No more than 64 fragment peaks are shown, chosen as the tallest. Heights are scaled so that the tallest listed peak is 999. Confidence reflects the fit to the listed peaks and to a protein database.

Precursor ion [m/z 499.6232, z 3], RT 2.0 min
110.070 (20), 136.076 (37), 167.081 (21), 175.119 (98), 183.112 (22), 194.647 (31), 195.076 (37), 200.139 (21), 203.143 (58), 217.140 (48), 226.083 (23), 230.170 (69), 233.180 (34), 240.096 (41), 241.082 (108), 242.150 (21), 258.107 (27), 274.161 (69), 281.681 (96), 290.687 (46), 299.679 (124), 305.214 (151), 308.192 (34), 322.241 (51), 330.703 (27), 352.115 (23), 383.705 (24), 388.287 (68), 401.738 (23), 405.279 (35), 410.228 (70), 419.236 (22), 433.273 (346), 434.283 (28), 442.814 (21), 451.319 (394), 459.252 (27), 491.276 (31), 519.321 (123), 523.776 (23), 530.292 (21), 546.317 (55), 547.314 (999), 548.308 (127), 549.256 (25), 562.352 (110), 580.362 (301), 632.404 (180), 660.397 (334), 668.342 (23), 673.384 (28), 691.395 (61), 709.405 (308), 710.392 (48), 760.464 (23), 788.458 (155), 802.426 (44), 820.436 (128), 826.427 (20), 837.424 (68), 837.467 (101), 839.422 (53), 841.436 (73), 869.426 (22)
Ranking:
  (+304.21)-QNLQEEK(+304.21) (0.99)
Modified residues: a TMTpro tag on the N-terminus and a TMTpro tag on K7
Theoretical neutral mass: 1495.8492 Da
Mass error: -0.9 ppm
Matched intensity: 70%
Bond coverage: 6 of 6
Protein: FAS-associated factor 2 (FAF2, Q96CS3)
Taxon: Homo sapiens
Measured neutral mass: 1495.848 Da
Order not shown by the fragments: none
Ion assignments: 240.096 int. QE-18; 242.150 int. LQ; 258.107 int. QE; 281.681 y2-18^2+; 290.687 y2^2+; 305.214 cleaved tag; 405.279 a1; 410.228 y4-18^2+; 419.236 y4^2+; 433.273 b1; 451.319 y1; 519.321 a2; 530.292 b2-17; 547.314 b2; 562.352 y2-18; 580.362 y2; 632.404 a3; 660.397 b3; 691.395 y3-18; 709.405 y3; 760.464 a4; 788.458 b4; 820.436 y4-17; 837.467 y4

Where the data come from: The sample was taken from Homo sapiens. The sample: run type: fraction series; material: spinal cord tissue; extract: high-pH reversed-phase peptide fraction; fraction: 60. The protease here was trypsin. Fragmentation by HCD; spectra measured on Orbitrap Astral.